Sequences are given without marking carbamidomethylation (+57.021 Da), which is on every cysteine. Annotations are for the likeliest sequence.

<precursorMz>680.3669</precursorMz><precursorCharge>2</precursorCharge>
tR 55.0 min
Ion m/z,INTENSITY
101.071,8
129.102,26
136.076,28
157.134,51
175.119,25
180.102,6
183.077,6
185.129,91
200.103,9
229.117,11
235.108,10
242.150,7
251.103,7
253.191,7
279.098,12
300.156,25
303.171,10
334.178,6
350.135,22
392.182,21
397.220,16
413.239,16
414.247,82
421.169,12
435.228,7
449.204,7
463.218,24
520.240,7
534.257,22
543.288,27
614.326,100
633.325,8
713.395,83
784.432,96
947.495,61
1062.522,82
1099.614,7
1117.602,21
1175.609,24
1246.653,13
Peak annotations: y1 175.119, y4 414.247, y5 543.288, y6 614.326, y7 713.395, y8 784.432, y9 947.495, y10 1062.522, y11 1175.609, y12 1246.653, b2 185.129, b4 413.239, y4-NH3 397.220, a2 157.134, int(ID) 229.117, int(YA) 235.108, int(AVA) 242.150, int(DY-CO) 251.103, int(DY) 279.098, int(AID) 300.156, int(YAV) 334.178, int(DYA) 350.135, int(IDY) 392.182, int(DYAV) 449.204, int(AIDY) 463.218, Imm-Y 136.076
Interpretation: IAIDYAVAEPAAR (almost certain, 99%)
Formula: C61H98N16O19 | Monoisotopic mass: 1358.7194 Da | Cleavages seen: 10 of 12 | Order not fixed by the main ion series: P10-A12

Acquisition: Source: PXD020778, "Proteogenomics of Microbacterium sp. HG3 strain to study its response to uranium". Species of origin: Microbacterium sp. Experimental condition: strain: HG3. The sample was digested using trypsin. Measured on Q Exactive HF.